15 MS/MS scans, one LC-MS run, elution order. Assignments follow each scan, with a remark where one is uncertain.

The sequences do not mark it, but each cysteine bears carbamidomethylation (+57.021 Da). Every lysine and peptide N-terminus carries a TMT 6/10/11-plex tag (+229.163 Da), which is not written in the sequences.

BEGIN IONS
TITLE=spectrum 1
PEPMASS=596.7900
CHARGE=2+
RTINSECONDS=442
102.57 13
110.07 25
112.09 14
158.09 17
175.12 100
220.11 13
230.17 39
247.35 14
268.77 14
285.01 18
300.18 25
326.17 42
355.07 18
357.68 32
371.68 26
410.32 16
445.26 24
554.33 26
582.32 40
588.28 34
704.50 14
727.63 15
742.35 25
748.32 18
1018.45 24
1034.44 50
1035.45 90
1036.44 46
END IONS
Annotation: no ion series assigned
Potential peptides: no reliable match

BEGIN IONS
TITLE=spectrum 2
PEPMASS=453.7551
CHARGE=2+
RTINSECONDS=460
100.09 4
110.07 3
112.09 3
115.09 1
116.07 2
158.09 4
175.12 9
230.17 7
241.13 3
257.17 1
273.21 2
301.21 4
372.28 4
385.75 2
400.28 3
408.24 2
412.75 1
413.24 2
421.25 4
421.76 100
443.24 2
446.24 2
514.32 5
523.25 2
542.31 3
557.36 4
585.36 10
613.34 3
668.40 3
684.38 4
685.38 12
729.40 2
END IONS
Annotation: y1 (175.12), b1 (301.21), b2 (400.28), b4 (514.32), b5 (585.36), y1-NH3 (158.09), y5-CH4SO (443.24), y6-CH4SO (542.31), b6-CH4SO (668.40), a1 (273.21), a2 (372.28), a5 (557.36), p-CH4SO 2+ (421.76), immonium R-NH3 (112.09), intact tag (230.17)
Potential peptides:
- AVGGAM[Oxidation]R (prob. 80%)

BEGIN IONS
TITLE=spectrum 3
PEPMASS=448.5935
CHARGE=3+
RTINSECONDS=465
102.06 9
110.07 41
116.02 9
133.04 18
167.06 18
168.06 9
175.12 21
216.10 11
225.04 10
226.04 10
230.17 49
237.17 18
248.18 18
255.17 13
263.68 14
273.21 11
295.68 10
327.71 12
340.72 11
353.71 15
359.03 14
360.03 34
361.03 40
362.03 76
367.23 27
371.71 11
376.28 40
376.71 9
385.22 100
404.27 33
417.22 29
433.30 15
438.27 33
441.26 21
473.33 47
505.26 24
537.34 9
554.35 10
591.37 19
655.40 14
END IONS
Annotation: no ion series assigned
Potential peptides: not identified

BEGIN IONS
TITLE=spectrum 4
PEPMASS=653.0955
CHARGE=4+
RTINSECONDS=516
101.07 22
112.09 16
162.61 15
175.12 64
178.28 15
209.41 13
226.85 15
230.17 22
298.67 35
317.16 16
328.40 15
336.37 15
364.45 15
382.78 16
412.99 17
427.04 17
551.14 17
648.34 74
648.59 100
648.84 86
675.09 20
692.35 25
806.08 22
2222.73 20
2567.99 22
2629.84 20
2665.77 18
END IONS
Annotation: no ion series assigned
Potential peptides: none found

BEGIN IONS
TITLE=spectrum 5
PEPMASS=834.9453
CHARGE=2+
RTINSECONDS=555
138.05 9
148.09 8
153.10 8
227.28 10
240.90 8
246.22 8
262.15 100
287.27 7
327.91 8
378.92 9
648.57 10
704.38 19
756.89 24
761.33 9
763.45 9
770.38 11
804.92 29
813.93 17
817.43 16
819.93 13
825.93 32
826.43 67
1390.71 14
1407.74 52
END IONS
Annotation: no ion series assigned
Potential peptides: not identified

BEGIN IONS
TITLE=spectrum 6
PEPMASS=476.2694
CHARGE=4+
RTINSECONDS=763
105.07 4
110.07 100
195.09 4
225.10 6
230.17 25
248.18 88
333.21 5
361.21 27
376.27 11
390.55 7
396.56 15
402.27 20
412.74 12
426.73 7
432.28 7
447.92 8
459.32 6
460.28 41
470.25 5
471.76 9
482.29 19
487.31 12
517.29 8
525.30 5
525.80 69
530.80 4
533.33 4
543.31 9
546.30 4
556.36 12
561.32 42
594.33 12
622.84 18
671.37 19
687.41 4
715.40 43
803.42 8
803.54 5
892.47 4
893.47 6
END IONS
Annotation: no ion series assigned
Potential peptides: unassigned

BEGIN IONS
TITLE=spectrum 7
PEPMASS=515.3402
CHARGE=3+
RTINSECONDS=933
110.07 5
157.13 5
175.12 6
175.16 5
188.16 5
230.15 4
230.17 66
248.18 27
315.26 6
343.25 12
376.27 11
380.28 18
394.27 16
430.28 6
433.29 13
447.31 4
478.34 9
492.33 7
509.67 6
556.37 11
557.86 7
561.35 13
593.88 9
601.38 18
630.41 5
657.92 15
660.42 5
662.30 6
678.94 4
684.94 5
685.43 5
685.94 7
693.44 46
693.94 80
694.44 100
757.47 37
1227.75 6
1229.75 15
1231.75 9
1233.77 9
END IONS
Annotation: y1 (376.27), y2 (433.29), y3 (561.35), y4 (660.42), y5 (757.47), y6 2+ (557.86), y7 2+ (601.38), b1 (343.25), b2 (430.28), b3 2+ (394.27), b5 2+ (492.33), b6 2+ (556.37), a1 (315.26), p-NH3 3+ (509.67), intact tag (230.17)
Potential peptides:
- LSKPVQGK (prob. 90%)

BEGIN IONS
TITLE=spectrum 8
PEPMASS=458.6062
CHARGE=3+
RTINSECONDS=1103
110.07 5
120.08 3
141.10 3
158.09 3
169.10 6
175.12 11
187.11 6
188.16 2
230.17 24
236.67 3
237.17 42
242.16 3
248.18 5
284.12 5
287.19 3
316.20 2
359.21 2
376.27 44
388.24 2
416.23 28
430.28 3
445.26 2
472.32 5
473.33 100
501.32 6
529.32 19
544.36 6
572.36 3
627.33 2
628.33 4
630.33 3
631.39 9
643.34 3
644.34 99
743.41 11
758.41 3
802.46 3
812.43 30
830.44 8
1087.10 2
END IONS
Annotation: y1 (376.27), y2 (473.33), y2 2+ (237.17), y3 (544.36), y4 (631.39), y4 2+ (316.20), b1 (359.21), b5 (743.41), b6 (830.44), b6-H2O (812.43), internal-AP-CO (141.10), internal-AP (169.10), intact tag (230.17)
Potential peptides:
- ELSSPSAPK (prob. 25%)
- ELSSPASPK (prob. 5%)
The order of two neighbouring residues is in doubt.

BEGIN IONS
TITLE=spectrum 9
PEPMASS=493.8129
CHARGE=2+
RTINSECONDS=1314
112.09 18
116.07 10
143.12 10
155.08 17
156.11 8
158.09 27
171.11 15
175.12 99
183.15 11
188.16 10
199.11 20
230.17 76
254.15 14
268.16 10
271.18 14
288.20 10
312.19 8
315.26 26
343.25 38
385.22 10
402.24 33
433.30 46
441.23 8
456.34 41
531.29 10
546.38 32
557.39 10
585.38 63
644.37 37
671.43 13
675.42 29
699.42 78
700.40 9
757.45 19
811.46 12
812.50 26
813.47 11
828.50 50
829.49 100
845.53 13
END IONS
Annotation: y1 (175.12), y2 (288.20), y5 (531.29), y6 (644.37), b1 (343.25), b2 (456.34), b5 (699.42), y1-NH3 (158.09), y2-NH3 (271.18), a1 (315.26), a5 (671.43), immonium R-NH3 (112.09), intact tag (230.17)
Potential peptides:
- LLGEGLR (prob. 25%)
- LLEGGLR (prob. 25%)
The order of two neighbouring residues is in doubt.

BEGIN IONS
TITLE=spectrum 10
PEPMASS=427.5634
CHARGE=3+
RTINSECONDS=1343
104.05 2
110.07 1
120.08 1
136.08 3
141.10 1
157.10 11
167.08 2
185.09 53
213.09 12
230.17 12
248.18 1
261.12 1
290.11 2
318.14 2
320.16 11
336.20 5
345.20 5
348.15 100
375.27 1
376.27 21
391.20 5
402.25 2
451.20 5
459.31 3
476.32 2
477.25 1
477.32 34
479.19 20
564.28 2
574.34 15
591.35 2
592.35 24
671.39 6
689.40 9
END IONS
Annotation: no ion series assigned
Potential peptides: unassigned

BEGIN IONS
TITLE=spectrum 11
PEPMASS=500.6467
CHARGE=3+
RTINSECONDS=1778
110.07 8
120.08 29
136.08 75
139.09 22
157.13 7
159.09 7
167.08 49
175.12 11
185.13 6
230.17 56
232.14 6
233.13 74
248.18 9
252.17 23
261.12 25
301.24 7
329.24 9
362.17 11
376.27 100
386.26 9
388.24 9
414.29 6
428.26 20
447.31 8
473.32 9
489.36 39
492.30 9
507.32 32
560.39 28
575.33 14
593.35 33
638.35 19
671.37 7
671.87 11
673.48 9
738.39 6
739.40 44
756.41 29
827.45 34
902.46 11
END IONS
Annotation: y1 (376.27), y2 (489.36), y3 (560.39), y4 (673.48), b1 (329.24), b2 (492.30), b3 (593.35), b4 (756.41), b5 (827.45), b3-H2O (575.33), b4-H2O (738.39), a1 (301.24), internal-AL-CO (157.13), internal-AL (185.13), immonium Y (136.08), intact tag (230.17)
Potential peptides:
- VYTYALALK (prob. 99%)

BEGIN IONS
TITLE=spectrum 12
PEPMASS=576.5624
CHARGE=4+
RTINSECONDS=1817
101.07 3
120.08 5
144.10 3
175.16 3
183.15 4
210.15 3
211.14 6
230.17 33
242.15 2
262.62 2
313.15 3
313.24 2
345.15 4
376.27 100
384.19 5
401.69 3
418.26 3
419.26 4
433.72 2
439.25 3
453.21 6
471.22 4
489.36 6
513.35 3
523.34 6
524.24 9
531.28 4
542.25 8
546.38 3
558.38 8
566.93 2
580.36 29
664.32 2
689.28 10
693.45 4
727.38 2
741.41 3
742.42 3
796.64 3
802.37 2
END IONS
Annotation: no ion series assigned
Potential peptides: no confident match

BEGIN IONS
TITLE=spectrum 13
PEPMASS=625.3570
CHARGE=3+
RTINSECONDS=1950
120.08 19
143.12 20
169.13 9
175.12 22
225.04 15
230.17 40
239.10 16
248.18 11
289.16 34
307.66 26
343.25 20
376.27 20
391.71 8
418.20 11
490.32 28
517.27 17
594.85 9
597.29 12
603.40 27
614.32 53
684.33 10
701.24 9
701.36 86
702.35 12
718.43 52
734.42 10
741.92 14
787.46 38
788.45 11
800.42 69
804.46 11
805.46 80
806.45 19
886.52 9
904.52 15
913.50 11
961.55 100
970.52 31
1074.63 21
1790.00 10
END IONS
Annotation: no ion series assigned
Potential peptides: not identified

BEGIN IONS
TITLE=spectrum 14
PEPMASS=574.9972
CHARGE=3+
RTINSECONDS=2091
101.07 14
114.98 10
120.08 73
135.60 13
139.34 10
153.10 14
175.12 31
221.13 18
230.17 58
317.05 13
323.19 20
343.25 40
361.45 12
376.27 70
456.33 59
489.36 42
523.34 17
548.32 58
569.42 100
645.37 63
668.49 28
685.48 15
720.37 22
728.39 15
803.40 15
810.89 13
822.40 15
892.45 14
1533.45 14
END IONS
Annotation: no ion series assigned
Potential peptides: no peptide assigned

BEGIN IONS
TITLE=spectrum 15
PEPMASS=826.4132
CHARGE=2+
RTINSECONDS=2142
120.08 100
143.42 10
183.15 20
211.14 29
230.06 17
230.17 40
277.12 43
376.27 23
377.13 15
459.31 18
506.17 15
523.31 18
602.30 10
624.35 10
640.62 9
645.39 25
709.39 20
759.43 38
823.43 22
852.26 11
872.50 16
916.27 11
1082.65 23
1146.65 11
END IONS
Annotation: no ion series assigned
Potential peptides: unassigned

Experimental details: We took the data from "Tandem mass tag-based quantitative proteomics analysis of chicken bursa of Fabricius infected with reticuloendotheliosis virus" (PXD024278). Sample from Gallus gallus. Bursa ground in liquid nitrogen, TCA/acetone precipitation, SDS lysis, trypsin digestion, TMT labelling and pooling, high-pH reversed-phase fractionation into 6 fractions; nanoLC (EASY-nLC 1000) Q Exactive Plus DDA. Experimental condition: strain: specific-pathogen-free chicken; material: bursa of Fabricius; fraction: 8. Digestion enzyme: trypsin. Fragmentation was carried out by HCD, with Q Exactive Plus as the instrument.